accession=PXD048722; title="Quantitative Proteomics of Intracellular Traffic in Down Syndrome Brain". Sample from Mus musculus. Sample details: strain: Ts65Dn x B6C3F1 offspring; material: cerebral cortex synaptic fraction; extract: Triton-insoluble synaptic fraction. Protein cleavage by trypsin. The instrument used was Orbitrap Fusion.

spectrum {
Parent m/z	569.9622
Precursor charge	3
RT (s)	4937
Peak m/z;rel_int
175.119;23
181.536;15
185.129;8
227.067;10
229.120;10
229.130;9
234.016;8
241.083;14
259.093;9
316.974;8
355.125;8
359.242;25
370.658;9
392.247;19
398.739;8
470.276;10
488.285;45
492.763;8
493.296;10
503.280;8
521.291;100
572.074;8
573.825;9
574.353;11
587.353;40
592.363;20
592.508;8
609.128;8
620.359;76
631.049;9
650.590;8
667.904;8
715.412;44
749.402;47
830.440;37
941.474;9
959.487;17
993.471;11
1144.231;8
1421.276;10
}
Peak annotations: 175.12 is y(1); 359.24 is y(3); 488.29 is y(4); 587.35 is y(5); 715.41 is y(7); 830.44 is y(8); 959.49 is y(9); 392.25 is b(1); 521.29 is b(2); 620.36 is b(3); 749.40 is b(4); 993.47 is b(6); 229.13 is y(2)-NH3; 470.28 is y(4)-H2O; 941.47 is y(9)-H2O; 503.28 is b(2)-H2O; 493.30 is a(2); 592.36 is a(3); 185.13 is internal-IA; 229.12 is internal-EV; 241.08 is internal-EE-H2O; 259.09 is internal-EE
ID: [TMTpro]-SEVEEN[Deamidated]GAVEIAR
Probability correct: 0.99
Mods: a TMTpro tag on the N-terminus and deamidation on N6 | Elemental formula: C65[13C]7H119N17[15N]2O28 | Error: +0.0 ppm | Protein: cAMP-dependent protein kinase type II-beta regulatory subunit (Prkar2b, P31324) | Location: 329-341 | Species: Mus musculus | Measured neutral mass: 1706.865 Da